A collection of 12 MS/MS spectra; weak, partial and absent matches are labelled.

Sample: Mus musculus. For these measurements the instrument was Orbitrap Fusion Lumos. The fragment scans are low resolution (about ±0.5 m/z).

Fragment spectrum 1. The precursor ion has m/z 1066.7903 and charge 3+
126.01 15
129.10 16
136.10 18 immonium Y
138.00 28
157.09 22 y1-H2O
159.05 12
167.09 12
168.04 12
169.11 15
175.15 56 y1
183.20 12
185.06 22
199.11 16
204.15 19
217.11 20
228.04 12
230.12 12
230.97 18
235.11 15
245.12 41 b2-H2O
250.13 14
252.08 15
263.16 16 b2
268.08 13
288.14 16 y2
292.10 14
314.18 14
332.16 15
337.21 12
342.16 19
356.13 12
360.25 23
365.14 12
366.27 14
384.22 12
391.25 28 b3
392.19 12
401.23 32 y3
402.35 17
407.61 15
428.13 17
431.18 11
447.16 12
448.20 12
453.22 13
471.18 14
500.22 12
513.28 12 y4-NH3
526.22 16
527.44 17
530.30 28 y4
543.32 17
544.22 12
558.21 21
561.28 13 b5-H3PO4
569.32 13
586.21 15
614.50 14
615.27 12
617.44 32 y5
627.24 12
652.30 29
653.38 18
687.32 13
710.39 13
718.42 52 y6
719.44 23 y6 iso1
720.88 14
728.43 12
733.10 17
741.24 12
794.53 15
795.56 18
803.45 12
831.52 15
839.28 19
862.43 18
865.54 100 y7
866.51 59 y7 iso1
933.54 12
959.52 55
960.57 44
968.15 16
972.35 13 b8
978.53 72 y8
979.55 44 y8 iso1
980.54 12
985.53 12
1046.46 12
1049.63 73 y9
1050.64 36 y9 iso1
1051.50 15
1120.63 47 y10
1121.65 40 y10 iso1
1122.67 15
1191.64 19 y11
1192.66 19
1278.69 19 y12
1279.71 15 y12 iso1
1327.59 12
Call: VYQTS(ph)PTDEDEEDDESSAAALFTSELLR (leaning, 75%); else VYQT(ph)SPTDEDEEDDESSAAALFTSELLR (doubtful, 15%); else VYQTSPT(ph)DEDEEDDESSAAALFTSELLR (doubtful, 5%)
The doubt is over which residue is modified.

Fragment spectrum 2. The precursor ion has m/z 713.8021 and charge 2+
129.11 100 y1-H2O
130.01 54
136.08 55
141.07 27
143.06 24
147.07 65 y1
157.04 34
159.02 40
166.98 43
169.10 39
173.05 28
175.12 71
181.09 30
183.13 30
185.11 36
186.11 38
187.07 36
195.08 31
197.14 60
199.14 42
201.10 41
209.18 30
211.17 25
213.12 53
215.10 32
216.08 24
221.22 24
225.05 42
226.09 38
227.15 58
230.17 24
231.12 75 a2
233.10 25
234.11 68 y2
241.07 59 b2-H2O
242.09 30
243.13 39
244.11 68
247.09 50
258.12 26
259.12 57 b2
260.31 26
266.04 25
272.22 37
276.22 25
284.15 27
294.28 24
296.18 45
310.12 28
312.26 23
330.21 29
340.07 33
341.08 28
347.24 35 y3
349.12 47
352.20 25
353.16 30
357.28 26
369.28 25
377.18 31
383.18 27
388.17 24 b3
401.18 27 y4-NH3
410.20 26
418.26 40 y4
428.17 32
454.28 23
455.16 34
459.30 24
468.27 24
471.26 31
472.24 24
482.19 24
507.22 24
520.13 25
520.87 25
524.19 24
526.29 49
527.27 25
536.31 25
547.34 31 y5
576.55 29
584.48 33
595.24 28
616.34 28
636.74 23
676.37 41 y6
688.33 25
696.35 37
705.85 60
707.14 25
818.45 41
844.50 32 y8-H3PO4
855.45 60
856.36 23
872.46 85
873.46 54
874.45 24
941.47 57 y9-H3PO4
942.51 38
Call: EEEPS(ph)VEEALSK (confident, 99%)
Chemical formula: C56H92N13O28P

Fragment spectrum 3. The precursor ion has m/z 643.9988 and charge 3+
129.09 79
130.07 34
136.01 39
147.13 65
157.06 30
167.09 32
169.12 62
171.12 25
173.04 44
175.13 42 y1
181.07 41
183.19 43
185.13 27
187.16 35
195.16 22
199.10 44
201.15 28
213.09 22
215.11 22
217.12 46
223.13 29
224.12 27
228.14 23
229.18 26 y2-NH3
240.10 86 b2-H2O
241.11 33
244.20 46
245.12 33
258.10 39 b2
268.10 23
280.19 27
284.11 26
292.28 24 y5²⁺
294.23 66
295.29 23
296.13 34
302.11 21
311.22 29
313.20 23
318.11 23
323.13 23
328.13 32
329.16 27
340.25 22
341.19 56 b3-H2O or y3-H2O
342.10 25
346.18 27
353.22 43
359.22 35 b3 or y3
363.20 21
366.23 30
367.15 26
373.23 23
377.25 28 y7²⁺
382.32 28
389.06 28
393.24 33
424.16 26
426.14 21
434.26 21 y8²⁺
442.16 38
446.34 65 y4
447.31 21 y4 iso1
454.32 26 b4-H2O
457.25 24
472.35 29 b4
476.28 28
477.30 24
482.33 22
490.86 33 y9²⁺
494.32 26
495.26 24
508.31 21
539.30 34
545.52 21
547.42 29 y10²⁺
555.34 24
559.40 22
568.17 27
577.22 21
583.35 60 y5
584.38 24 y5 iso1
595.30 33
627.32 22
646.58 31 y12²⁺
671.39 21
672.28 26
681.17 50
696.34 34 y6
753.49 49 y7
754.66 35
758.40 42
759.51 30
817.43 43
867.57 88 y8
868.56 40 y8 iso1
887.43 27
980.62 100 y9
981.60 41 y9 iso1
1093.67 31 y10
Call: EQTLS(ph)PTIINGLHSIAR (tentative, 55%); else EQT(ph)LSPTIINGLHSIAR (tentative, 45%)
The doubt is over which residue is modified.

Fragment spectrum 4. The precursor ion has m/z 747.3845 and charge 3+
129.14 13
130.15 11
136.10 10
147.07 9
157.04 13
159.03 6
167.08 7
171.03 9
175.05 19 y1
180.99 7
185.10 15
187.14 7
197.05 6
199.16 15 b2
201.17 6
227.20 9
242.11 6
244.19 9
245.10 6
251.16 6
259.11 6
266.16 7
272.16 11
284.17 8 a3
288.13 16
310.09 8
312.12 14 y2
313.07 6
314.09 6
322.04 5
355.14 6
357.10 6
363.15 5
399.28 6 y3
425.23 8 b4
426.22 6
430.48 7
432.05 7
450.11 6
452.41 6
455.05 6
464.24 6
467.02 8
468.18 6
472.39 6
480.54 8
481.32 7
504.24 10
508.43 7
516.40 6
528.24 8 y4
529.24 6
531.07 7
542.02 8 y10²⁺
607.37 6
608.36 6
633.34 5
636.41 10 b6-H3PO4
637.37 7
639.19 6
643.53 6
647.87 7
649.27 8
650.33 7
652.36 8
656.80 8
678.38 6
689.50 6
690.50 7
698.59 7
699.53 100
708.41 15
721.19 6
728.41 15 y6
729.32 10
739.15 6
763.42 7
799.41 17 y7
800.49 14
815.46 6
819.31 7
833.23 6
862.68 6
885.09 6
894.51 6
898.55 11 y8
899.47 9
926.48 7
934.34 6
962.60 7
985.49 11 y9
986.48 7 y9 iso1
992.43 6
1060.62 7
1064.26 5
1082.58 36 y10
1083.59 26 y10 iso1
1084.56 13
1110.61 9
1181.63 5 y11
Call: TPIIKT(ph)PEVVPSVAAEESHR (fairly confident, 95%)
Chemical formula: C95H159N26O34P

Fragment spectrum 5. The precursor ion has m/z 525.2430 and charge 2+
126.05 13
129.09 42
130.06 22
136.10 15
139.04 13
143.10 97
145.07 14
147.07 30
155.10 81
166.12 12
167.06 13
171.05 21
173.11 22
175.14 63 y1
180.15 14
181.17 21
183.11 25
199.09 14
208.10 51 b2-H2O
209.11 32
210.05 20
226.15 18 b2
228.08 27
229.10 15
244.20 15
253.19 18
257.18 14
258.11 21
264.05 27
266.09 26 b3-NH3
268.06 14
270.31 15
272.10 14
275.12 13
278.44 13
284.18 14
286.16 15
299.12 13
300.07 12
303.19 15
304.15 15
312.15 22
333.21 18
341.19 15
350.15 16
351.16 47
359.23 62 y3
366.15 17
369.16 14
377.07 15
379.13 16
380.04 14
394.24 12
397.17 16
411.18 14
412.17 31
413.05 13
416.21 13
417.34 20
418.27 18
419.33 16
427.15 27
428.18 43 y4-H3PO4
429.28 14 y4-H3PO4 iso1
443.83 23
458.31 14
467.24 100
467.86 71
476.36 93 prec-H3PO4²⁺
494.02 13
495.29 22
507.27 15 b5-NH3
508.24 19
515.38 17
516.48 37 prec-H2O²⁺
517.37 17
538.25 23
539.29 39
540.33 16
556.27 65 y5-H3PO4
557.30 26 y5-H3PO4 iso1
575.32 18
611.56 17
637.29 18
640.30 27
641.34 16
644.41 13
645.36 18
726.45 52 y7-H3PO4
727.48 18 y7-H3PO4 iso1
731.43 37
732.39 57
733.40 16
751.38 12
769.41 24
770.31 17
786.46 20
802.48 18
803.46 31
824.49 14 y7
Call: QPGIQS(ph)PSR (fairly confident, 95%)
Chemical formula: C40H69N14O17P

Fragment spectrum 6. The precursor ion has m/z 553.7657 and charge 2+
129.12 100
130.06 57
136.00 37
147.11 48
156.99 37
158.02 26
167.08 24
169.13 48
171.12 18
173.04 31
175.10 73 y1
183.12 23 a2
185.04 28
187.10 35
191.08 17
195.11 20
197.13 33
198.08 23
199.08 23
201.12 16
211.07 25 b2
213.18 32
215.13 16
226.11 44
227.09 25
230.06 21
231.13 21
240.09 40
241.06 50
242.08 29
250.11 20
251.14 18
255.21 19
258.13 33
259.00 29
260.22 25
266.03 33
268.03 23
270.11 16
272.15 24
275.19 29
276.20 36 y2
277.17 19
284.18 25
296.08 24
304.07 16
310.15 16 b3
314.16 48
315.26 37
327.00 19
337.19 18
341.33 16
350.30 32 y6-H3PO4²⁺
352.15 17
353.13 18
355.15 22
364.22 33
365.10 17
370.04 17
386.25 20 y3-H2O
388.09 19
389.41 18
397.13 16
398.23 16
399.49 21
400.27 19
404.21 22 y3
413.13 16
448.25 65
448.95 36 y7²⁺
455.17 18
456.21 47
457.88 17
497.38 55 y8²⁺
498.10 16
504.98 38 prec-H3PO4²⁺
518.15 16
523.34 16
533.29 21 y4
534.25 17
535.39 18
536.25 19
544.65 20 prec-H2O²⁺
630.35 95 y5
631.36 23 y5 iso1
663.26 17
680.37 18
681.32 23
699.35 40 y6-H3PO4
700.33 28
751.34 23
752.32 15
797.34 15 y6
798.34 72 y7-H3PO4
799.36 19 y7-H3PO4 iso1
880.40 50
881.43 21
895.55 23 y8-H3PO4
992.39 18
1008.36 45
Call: IPVS(ph)PEQTR (confident, 99%)
Chemical formula: C44H76N13O18P

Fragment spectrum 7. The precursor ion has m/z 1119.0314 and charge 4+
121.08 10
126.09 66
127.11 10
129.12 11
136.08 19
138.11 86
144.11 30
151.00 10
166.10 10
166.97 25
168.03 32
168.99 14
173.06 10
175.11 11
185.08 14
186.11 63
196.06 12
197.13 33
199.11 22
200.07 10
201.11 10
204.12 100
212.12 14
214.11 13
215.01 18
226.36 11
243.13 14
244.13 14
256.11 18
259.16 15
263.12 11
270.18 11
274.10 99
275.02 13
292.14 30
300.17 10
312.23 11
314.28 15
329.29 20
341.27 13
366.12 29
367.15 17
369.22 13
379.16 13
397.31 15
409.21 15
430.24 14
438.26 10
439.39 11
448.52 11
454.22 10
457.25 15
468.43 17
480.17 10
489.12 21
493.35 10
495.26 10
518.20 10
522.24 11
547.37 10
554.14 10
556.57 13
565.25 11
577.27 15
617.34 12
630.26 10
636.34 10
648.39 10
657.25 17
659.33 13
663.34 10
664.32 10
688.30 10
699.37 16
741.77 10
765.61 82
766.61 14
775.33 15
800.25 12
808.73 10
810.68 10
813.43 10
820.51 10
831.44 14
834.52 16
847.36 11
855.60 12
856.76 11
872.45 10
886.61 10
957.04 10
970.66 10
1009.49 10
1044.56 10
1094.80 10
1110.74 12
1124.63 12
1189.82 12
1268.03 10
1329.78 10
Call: not identified

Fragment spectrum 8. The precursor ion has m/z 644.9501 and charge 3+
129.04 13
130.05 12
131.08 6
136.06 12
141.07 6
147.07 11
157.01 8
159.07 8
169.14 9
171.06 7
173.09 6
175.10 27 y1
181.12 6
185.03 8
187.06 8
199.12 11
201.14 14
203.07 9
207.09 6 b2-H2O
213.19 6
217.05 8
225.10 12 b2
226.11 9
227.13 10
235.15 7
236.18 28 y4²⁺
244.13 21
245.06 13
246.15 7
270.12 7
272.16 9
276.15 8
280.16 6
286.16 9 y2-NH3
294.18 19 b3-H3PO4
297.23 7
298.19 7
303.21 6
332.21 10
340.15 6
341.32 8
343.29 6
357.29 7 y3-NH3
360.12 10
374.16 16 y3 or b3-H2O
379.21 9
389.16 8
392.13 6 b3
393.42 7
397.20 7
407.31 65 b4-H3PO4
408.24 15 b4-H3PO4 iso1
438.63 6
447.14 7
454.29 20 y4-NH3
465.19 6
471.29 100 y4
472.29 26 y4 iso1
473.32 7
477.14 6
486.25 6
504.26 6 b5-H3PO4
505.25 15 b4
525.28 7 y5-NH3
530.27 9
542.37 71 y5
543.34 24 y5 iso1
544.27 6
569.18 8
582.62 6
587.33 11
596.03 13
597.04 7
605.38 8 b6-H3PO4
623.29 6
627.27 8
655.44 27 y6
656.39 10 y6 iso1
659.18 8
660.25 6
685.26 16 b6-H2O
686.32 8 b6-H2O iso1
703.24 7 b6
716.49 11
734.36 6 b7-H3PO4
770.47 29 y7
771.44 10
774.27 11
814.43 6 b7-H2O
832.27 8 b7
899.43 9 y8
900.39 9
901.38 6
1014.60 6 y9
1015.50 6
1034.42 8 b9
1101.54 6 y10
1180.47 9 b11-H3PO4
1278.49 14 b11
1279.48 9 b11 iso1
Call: HSS(ph)LPTESDEDIAPAQR (fairly confident, 90%)
Chemical formula: C76H122N23O34P

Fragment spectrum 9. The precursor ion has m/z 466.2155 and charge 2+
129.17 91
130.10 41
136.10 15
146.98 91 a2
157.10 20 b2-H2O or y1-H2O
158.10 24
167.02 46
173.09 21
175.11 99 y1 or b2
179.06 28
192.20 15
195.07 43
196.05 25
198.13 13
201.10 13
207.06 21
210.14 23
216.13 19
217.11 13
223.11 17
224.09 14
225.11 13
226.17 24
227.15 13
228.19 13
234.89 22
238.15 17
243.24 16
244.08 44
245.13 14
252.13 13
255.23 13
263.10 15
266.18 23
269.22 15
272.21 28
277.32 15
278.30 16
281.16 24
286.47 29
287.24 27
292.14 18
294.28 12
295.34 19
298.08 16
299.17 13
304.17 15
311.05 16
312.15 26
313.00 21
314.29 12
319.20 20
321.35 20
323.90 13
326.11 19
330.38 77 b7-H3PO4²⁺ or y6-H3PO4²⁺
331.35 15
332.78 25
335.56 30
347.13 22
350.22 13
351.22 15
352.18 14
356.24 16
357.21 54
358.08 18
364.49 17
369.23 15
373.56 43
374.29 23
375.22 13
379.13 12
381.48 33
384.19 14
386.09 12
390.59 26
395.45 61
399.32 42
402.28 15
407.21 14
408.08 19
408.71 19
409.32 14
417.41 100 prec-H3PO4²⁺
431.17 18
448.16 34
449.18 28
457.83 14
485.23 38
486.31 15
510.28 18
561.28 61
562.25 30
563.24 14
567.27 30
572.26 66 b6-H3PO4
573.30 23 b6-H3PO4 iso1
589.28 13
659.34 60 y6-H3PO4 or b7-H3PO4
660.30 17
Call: SSKS(ph)SLSR (tentative, 50%); else SSKSS(ph)LSR (doubtful, 35%)
The doubt is over which residue is modified.

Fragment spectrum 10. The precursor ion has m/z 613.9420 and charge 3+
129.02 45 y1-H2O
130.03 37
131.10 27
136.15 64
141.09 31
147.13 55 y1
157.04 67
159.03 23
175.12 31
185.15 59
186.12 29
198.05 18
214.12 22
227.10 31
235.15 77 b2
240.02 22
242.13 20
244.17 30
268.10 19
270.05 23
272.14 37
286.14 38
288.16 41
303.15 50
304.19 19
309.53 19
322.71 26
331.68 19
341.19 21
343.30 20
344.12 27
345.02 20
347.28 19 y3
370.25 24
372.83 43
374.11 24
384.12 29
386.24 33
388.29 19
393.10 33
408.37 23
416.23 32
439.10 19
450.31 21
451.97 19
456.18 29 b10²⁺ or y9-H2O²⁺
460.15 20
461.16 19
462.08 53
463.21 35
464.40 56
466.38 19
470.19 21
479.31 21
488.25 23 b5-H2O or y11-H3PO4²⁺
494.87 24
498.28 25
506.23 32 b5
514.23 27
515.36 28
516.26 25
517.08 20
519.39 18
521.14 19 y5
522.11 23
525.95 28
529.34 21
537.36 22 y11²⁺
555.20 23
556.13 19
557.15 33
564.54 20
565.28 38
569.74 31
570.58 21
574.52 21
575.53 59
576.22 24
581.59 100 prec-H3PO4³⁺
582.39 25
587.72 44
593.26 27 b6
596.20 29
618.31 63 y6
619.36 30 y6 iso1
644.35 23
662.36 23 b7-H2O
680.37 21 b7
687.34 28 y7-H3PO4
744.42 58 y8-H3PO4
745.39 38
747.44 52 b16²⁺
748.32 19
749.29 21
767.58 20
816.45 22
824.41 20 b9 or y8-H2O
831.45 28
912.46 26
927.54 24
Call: HPASLSSSGSSGS(ph)PSSSIK (fairly confident, 90%); else HPASLSSSGSS(ph)GSPSSSIK (doubtful, 5%)
The doubt is over which residue is modified.
Chemical formula: C71H119N22O33P

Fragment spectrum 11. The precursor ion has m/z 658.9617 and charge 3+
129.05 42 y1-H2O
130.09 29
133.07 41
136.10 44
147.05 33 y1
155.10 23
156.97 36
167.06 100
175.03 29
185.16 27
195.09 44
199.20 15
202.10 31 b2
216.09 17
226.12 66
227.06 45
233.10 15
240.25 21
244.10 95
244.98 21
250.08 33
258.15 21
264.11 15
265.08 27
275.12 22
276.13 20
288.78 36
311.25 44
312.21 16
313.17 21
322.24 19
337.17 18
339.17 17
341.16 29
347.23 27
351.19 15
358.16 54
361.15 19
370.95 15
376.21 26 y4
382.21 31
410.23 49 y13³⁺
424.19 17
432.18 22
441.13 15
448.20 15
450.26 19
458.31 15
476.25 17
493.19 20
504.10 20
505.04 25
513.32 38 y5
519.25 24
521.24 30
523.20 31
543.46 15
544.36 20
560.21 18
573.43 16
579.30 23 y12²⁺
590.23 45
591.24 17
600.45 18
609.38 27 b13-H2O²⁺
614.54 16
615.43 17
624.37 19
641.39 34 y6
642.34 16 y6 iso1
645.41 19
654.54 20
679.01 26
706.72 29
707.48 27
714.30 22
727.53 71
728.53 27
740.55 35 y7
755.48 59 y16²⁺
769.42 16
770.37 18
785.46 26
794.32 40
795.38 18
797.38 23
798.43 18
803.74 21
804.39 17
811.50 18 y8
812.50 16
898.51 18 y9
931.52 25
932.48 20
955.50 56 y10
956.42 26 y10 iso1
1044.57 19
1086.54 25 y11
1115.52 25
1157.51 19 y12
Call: SNPS(ph)PPSAAMGSAVQHSAAK (fairly confident, 95%)
Chemical formula: C78H128N25O31PS

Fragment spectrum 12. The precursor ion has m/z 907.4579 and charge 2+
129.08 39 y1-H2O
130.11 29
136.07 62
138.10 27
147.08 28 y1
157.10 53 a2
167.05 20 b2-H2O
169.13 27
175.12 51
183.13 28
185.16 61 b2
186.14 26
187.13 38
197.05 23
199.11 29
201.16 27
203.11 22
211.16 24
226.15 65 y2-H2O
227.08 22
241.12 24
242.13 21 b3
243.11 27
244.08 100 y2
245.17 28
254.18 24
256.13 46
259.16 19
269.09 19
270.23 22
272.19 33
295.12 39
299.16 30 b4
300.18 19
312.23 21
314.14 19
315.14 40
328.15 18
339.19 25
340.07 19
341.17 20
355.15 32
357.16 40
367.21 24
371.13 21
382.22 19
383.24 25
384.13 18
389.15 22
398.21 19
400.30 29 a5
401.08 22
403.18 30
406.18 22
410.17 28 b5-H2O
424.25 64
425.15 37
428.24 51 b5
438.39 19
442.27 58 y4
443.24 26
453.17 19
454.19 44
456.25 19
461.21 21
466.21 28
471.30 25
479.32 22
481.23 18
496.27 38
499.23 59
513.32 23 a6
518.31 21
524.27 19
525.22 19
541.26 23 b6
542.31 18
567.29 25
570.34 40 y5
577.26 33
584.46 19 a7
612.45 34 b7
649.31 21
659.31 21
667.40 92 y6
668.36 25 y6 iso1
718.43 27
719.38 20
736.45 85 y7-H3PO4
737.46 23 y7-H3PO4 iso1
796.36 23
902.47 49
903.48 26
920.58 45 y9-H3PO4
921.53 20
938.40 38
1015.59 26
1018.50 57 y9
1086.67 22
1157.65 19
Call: ALGGELAAIPSS(ph)PQPTPK (fairly confident, 90%); else ALGGELAAIPS(ph)SPQPTPK (doubtful, 5%)
The doubt is over which residue is modified.
Chemical formula: C77H129N20O28P